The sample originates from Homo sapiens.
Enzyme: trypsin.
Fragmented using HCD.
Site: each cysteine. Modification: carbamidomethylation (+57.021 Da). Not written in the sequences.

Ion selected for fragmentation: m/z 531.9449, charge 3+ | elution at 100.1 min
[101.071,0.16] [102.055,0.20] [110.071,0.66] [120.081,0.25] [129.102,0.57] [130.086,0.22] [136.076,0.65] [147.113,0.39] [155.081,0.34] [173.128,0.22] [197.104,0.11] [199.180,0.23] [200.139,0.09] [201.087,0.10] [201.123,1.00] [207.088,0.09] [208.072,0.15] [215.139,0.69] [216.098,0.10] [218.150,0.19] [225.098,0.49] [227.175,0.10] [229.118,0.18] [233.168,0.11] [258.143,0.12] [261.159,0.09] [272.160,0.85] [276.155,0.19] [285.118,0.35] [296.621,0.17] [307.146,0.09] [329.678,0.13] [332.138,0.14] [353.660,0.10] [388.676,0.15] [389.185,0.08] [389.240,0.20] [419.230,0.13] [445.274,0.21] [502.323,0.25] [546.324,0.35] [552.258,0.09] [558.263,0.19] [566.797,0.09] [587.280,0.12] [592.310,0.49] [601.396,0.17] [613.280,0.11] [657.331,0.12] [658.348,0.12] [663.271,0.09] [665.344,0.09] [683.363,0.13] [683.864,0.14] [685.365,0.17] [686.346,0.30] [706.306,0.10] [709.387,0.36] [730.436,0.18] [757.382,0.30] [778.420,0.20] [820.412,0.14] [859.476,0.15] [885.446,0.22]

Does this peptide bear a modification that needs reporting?
None to report.

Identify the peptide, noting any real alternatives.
{"DIDRSVAQYTGGIAK": "99%"}

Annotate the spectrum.
201.123: a2+
136.076: imm(Y)
129.102: y1-H2O+
147.113: y1+
709.387: y7+
546.324: y6+
757.382: b7+
686.346: b6+
130.086: y1-NH3+
885.446: b8+
445.274: y5+
218.150: y2+
229.118: b2+
101.071: imm(Q)
683.864: y13++ iso1
820.412: y8-NH3+
419.230: y8++
683.363: y13++
658.348: a6+
587.280: b5+
258.143: SVA internal
216.098: TGG internal
200.139: y2-H2O+

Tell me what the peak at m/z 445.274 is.
m/z 445.274 represents y5+, namely the last 5 residues (GGIAK), charge 1+.

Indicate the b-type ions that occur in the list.
b2, b5, b6, b7 and b8.